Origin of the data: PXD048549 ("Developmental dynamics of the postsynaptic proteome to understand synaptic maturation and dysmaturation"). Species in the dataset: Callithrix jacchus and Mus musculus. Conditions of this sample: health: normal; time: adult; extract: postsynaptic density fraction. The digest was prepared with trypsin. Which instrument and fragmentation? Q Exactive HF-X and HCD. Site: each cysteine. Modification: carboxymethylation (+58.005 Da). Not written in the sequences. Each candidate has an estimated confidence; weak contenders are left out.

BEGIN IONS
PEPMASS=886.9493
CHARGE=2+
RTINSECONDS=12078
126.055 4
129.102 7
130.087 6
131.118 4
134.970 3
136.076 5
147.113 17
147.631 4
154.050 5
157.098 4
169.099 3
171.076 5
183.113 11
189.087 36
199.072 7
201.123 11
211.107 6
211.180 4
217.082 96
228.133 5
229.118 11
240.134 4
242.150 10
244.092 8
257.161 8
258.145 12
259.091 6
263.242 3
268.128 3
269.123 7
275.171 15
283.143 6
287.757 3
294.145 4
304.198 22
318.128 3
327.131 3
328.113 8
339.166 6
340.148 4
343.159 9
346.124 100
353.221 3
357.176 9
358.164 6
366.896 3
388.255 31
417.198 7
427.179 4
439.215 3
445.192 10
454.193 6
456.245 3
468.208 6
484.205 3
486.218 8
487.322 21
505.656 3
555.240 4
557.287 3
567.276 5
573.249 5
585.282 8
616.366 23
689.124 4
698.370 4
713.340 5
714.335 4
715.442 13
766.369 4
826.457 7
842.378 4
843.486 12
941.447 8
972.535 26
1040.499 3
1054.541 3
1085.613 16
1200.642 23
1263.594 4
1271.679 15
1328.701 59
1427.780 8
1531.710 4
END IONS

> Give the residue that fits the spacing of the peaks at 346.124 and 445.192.
Taking the difference yields 99.068, in agreement with valine (V), residue mass 99.068.

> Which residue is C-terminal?
Lysine, i.e. K.

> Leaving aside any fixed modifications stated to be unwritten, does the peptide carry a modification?
No reportable modification.

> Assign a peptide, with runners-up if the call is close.
1. SEEVGADLEQVEVLQK (99%)

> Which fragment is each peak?
129.102: y1-18 | 130.087: y1-17 | 147.113: y1 | 157.098: int. VG | 189.087: a2 | 199.072: b2-18 | 201.123: int. EV-28 | 211.107: int. EV-18 | 217.082: b2 | 228.133: int. QV | 229.118: int. EV | 242.150: int. LQ | 244.092: int. GAD | 257.161: y2-18 | 258.145: y2-17 | 259.091: int. EE | 275.171: y2 | 318.128: a3 | 328.113: b3-18 | 339.166: int. EQV-18 | 343.159: int. VGAD | 346.124: b3 | 357.176: int. EQV | 388.255: y3 | 417.198: a4 | 427.179: b4-18 | 445.192: b4 | 456.245: int. QVEV | 484.205: b5-18 | 486.218: int. DLEQ | 487.322: y4 | 555.240: b6-18 | 573.249: b6 | 616.366: y5 | 826.457: y7-17 | 843.486: y7 | 972.535: y8 | 1085.613: y9 | 1200.642: y10 | 1271.679: y11 | 1328.701: y12 | 1427.780: y13

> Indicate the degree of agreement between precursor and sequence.
Calc. m/z 886.9493, error 0.0 ppm.

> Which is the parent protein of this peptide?
Spectrin alpha chain, non-erythrocytic 1 (SPTAN1, F7AZ46, Callithrix jacchus), residues 1116 to 1131.

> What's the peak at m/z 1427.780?
m/z 1427.780 represents y13, namely the last 13 residues (VGADLEQVEVLQK), charge 1+.